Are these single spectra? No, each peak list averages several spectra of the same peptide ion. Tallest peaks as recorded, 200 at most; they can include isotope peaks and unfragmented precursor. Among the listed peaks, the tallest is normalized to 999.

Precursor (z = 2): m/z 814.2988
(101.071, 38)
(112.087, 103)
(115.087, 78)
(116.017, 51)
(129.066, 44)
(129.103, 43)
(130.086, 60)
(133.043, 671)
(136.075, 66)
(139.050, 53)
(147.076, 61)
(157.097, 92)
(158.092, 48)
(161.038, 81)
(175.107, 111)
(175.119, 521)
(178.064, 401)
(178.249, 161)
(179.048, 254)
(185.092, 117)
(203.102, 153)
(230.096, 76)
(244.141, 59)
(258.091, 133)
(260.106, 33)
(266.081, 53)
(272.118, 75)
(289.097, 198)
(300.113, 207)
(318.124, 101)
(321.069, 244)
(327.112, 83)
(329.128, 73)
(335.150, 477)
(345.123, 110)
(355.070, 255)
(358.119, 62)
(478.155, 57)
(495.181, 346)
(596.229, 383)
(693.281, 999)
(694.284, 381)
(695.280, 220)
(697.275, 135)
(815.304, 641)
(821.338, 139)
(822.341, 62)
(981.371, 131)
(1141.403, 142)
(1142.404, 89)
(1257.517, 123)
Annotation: y1 +R (175.12); y2 +C[Carbamidomethyl] (335.15); y3 +C[Carbamidomethyl] (495.18); y4 +T (596.23); y5 +P (693.28); y6 +Q (821.34); y7 +C[Carbamidomethyl] (981.37); y8 +C[Carbamidomethyl] (1141.40); b2 +C[Carbamidomethyl]Q (289.10); y1-NH3 (158.09); y2-NH3 (318.12); y3-NH3 (478.16); a1 (133.04); C[Carbamidomethyl]C[Carbamidomethyl] internal (321.07); Imm-Q (101.07); Imm-R-NH3 (112.09); y5 M+1 (694.28); y5 M+2 (695.28); y6 M+1 (822.34); y8 M+1 (1142.40)
ID: C[Carbamidomethyl]QPTC[Carbamidomethyl]C[Carbamidomethyl]QPTC[Carbamidomethyl]C[Carbamidomethyl]R 99%
Molecular formula: C59H98N22O22S5
Monoisotopic mass: 1626.5830 Da
Explained intensity: 58%
Species: Homo sapiens
Residues whose order the peaks leave open: C1-Q2, P3-T4

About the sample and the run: In terms of species, the sample is from Homo sapiens. Fragmentation used: HCD.